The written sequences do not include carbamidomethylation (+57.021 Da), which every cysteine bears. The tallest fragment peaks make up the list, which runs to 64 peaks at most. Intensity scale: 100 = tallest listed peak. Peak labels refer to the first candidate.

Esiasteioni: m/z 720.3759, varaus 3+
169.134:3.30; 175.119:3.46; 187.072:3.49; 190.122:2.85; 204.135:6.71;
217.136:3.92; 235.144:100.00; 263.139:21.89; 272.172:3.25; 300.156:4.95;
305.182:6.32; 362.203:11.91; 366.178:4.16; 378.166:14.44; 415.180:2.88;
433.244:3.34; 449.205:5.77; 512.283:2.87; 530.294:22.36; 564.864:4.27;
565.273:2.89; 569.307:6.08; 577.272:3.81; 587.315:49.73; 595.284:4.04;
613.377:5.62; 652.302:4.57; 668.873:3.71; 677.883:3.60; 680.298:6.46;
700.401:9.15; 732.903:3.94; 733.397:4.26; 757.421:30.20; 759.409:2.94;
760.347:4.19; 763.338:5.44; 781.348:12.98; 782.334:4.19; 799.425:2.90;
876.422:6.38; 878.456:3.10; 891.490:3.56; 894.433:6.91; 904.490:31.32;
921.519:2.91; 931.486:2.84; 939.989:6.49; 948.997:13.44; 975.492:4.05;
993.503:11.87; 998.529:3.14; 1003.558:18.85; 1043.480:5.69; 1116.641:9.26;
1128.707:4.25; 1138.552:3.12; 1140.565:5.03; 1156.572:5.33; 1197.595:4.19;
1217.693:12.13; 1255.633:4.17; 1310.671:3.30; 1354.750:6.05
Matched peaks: 204.135 y2; 305.182 y3; 362.203 y4; 433.244 y5; 530.294 y6; 587.315 y7; 700.401 y8; 757.421 y9; 904.490 y10; 1003.558 y11; 1116.641 y12; 1217.693 y13; 1354.750 y14; 677.883 y14^2; 799.425 y16^2; 891.490 y18^2; 948.997 y19^2; 998.529 y20^2; 263.139 b2; 378.166 b3; 449.205 b4; 1043.480 b9; 1156.572 b10; 1255.633 b11; 512.283 y6-18; 569.307 y7-18; 668.873 y14-18^2; 732.903 y15-18^2; 733.397 y15-17^2; 939.989 y19-18^2; 1138.552 b10-18; 235.144 a2; 187.072 int(DA); 300.156 int(DAI); 415.180 int(DAID)
Likeliest peptide: YVDAIDQHTIVFGIGPAGTGK (prob. 99%)
Calculated mass: 2158.1059 Da; Error: +0.0 ppm; Species: Frankia alni

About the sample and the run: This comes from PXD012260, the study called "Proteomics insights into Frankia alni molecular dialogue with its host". The sample comes from Frankia alni ACN14a. Conditions of this sample: strain: ACN14a. For digestion, trypsin was used. MS instrument: Q Exactive.